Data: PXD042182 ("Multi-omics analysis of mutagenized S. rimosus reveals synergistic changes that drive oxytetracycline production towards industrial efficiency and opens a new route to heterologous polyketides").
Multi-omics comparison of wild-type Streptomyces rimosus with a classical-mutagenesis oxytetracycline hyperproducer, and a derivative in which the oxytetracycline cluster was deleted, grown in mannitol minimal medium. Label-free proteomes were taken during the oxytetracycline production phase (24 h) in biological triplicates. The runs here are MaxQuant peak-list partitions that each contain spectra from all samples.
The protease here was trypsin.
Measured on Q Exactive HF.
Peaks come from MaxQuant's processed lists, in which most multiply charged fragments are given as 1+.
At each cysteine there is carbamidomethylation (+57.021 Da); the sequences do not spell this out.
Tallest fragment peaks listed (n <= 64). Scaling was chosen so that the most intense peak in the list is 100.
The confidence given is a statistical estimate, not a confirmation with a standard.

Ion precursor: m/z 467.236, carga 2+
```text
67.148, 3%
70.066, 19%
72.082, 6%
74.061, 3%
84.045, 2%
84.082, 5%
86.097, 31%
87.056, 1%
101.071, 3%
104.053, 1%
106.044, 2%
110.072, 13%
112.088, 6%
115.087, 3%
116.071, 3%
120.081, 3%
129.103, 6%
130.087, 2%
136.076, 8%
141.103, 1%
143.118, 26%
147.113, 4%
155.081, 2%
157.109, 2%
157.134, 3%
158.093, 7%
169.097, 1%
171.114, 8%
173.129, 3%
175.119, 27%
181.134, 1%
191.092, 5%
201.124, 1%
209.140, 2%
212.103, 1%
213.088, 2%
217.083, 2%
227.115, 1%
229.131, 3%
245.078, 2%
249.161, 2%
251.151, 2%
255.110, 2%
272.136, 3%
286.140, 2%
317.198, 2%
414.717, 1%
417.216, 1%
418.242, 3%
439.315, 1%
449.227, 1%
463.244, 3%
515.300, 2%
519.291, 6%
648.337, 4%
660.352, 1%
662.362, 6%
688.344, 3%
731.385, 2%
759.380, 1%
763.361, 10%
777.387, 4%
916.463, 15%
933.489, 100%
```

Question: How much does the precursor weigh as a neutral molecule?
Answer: The expression (m/z − 1.00728) × 2 evaluates to 932.457 Da.

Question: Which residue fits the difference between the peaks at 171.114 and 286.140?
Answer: The separation is 115.026, consistent with aspartate (D) at residue mass 115.027.

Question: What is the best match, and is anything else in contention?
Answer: GLDETTAAR
Chance of being right: 0.99

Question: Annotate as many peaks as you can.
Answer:
  74.061 T immonium
  84.045 E-H2O immonium
  86.097 L/I immonium
  112.088 R-NH3 immonium
  143.118 a2
  157.109 y1-H2O
  158.093 y1-NH3
  171.114 b2
  175.119 y1
  229.131 y2-NH3
  286.140 b3
  317.198 y3
  418.242 y4
  519.291 y5
  648.337 y6
  763.361 y7